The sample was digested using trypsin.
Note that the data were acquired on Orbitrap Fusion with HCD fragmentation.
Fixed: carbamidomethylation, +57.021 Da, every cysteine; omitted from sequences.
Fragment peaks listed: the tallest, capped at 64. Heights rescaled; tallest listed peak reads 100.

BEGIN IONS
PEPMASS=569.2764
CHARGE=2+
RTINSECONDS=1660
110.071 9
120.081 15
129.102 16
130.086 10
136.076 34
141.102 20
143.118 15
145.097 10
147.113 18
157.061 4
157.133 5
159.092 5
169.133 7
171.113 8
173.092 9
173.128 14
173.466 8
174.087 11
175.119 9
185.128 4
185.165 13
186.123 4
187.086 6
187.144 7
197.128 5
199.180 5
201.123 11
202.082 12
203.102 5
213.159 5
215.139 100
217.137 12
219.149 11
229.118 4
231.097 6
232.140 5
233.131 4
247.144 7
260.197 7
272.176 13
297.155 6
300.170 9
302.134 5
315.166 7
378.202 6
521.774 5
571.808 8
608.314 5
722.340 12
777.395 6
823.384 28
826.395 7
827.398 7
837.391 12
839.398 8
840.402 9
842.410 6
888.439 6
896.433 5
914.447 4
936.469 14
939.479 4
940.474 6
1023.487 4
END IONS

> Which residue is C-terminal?
That is lysine (K).

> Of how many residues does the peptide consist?
Residues: 10.

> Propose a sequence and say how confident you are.
* NSLTSEDMLK 99%

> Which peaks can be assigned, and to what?
- 147.113: y1
- 260.197: y2
- 722.340: y6
- 823.384: y7
- 936.469: y8
- 202.082: b2
- 315.166: b3
- 129.102: y1-H2O
- 130.086: y1-NH3
- 297.155: b3-H2O
- 174.087: a2

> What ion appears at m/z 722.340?
The ion y6 gives the peak at m/z 722.340; it corresponds to the last 6 residues (SEDMLK), charge 1+.